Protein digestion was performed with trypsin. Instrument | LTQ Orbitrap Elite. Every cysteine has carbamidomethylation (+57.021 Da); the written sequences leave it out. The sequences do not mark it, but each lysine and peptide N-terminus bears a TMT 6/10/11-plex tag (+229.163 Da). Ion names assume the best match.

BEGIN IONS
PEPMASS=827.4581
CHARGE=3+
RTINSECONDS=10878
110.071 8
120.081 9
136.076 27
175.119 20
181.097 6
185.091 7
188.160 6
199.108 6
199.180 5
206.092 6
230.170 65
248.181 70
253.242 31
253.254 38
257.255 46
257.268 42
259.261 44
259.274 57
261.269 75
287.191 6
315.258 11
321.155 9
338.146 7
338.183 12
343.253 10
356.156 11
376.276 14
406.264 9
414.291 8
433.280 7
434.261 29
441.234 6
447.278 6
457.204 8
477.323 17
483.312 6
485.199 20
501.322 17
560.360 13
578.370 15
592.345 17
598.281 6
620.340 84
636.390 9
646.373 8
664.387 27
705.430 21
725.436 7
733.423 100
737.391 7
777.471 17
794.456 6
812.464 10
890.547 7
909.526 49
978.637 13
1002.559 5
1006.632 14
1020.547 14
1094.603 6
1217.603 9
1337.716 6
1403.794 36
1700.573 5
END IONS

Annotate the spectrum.
120.08 [imm(F)] | 230.17 [tag ion] | 287.19 [b1] | 356.16 [internal-PGSN] | 376.28 [y1] | 406.26 [a2] | 434.26 [b2] | 477.32 [y2] | 485.20 [internal-PGSNE] | 560.36 [y3-H2O] | 578.37 [y3] | 592.35 [a3] | 598.28 [internal-PGSNEL] | 620.34 [b3] | 705.43 [a4] | 725.44 [y4] | 733.42 [b4] | 794.46 [y5-H2O] | 812.46 [y5] | 909.53 [y6] | 1020.55 [y7-NH3] | 1217.60 [b9]

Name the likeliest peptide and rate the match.
GFWIPGSNELLQPSFTTK, 0.99

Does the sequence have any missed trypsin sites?
None were missed.